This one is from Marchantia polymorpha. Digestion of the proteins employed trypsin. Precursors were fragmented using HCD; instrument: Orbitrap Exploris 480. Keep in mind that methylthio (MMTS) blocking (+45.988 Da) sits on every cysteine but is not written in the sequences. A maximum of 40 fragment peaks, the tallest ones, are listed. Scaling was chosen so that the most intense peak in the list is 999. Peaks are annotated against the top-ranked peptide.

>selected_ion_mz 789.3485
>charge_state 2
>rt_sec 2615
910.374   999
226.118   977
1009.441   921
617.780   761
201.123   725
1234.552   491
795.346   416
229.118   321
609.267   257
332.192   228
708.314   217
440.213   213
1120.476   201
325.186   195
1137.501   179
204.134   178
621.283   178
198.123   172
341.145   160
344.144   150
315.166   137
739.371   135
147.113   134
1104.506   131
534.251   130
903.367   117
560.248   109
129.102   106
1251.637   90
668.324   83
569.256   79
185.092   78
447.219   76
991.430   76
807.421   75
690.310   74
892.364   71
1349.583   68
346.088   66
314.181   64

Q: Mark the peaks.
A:
y9	910.374
internal PQ	226.118
y10	1009.441
y12(2+)	617.780
a2	201.123
y12	1234.552
y8	795.346
b2	229.118
y12-17(2+)	609.267
y3	332.192
y7	708.314
internal DPQV	440.213
y11-17	1120.476
internal PQV	325.186
y11	1137.501
y2	204.134
y6	621.283
internal PQ-28	198.123
internal DPQ	341.145
b3	344.144
y3-17	315.166
y1	147.113
y5	534.251
y11-18(2+)	560.248
y1-18	129.102
b6	668.324
b5	569.256
y4	447.219
y10-18	991.430
y7-18	690.310
y9-18	892.364
y13	1349.583
y3-18	314.181

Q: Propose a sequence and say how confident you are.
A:
1. DLDPQVDSSSSDQGK: near certain, 99%

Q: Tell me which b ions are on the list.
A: b2, b3, b5 and b6.

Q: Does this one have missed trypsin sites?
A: Missed cleavages: none.

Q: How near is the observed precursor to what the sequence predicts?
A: Theoretical m/z = 789.3499, thus error = -1.8 ppm.